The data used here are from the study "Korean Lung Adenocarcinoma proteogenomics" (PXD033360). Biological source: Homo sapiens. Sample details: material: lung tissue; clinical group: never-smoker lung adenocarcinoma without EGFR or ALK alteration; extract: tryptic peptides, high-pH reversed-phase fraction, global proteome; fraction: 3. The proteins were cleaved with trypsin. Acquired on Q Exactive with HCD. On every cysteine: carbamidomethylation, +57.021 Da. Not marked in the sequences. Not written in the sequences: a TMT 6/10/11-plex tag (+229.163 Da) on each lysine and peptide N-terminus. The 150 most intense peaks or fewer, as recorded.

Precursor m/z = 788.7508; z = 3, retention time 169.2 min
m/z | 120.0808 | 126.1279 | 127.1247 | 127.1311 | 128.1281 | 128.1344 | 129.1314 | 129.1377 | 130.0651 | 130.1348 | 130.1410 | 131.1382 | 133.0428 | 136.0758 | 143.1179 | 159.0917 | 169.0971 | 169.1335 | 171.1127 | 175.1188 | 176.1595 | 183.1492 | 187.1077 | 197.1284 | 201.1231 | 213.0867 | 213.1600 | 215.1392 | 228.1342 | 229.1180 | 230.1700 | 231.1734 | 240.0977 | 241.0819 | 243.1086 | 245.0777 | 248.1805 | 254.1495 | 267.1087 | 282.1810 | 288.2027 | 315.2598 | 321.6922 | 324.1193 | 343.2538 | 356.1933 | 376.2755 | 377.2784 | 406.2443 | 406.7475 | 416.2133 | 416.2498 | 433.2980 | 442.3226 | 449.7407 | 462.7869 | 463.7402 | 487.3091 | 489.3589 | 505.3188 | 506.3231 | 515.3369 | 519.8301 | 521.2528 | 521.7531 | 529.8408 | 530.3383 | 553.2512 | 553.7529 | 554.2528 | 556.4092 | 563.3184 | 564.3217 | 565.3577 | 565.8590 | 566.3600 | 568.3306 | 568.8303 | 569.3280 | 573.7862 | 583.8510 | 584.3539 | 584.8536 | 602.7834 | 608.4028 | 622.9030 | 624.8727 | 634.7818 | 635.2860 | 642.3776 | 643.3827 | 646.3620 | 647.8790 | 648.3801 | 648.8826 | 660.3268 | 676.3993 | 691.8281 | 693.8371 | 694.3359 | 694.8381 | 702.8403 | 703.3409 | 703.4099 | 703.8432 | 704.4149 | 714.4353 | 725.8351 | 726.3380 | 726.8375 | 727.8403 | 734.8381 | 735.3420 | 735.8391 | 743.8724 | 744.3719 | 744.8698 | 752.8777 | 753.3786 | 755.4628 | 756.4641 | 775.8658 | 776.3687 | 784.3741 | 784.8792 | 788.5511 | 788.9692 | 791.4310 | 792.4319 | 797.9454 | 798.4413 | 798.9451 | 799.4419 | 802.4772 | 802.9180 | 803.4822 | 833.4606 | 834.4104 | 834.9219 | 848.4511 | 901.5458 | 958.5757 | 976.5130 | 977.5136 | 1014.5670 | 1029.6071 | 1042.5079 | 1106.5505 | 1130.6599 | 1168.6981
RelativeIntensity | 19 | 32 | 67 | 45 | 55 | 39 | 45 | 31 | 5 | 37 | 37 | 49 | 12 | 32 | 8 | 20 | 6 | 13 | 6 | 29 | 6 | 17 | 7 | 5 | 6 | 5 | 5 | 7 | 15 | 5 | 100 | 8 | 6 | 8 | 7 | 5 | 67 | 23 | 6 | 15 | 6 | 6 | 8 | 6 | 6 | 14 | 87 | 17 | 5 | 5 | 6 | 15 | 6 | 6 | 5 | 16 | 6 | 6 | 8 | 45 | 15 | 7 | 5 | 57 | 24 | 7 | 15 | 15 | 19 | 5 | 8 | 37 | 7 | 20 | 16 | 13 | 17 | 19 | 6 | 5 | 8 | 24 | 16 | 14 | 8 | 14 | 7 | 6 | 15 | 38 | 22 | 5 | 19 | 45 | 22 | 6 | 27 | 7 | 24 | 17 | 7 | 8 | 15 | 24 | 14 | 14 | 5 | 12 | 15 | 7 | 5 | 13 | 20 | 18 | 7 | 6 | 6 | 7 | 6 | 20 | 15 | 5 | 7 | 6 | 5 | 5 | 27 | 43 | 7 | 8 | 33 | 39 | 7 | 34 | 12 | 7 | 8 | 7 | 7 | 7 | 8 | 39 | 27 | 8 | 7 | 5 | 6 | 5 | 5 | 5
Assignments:
175.1188 y1+
288.2027 y2+
515.3369 y4+
703.4099 y6+
802.4772 y7+
901.5458 y8+
958.5757 y9+
1029.6071 y10+
1130.6599 y11+
416.2498 b1+
563.3184 b2+
676.3993 b3+
791.4310 b4+
848.4511 b5+
976.5130 b6+
228.1342 internal AGV
416.2133 internal STNL
120.0808 immonium F
159.0917 immonium W
230.1700 cleaved tag
126.1279 tag reporter
127.1247 tag reporter
127.1311 tag reporter
128.1281 tag reporter
128.1344 tag reporter
129.1314 tag reporter
129.1377 tag reporter
130.1348 tag reporter
130.1410 tag reporter
131.1382 tag reporter
231.1734 cleaved tag M+1
564.3217 b2+ M+1
704.4149 y6+ M+1
792.4319 b4+ M+1
803.4822 y7+ M+1
977.5136 b6+ M+1
Rank 1: WFLN(deam)GQEETAGVVSTNLIR [very strong]
Theoretical neutral mass: 2363.2324 Da; Matched intensity: 39%; Bond coverage: 15 of 18; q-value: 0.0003; Protein match: HLA class II histocompatibility antigen, DP beta 1 chain (HLA-DPB1, P04440); Location: 158-176; Taxon: Homo sapiens; Measured neutral mass: 2363.231 Da; Residues the ladder does not order: S14-T15, N16-L17